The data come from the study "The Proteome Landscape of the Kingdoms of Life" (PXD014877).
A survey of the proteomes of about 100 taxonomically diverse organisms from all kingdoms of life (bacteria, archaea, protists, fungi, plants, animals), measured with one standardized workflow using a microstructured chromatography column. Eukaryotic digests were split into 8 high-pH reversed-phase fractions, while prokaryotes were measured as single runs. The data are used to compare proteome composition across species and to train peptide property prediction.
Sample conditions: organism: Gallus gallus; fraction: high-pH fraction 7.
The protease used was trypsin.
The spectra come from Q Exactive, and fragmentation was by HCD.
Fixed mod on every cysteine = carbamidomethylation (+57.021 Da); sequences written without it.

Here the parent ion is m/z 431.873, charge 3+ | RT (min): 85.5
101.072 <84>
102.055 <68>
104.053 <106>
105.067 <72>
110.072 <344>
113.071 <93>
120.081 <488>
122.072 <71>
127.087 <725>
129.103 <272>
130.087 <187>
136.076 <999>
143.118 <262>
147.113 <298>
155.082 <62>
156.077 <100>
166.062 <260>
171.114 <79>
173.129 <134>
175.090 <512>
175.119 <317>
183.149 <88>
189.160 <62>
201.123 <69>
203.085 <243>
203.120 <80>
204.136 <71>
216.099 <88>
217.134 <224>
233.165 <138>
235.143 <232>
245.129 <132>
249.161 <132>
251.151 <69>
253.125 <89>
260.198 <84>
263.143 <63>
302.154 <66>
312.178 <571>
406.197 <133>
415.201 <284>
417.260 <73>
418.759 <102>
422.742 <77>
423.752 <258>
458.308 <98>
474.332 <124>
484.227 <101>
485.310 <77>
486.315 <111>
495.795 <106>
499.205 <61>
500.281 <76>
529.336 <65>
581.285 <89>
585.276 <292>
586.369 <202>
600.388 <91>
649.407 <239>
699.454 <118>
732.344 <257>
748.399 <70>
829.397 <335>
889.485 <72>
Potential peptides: {"AMVYPFTGDHR": "99%"}
Formula: C58H84N16O16S; Calculated mass: 1292.5972 Da; Backbone bonds with an ion: 8 of 10; Observed mass: 1292.597 Da; Specificity: one end was not made by the enzyme
Peak annotations: y1 (175.119) | y2 (312.178) | y4 (484.227) | y5 (585.276) | y6 (732.344) | y7 (829.397) | y7++ (415.201) | b2 (203.085) | b3 (302.154) | y7-H2O++ (406.197) | a2 (175.090) | int. PF-CO (217.134) | int. PF (245.129) | Imm-M (104.053) | Imm-H (110.072) | Imm-F (120.081) | Imm-Y (136.076)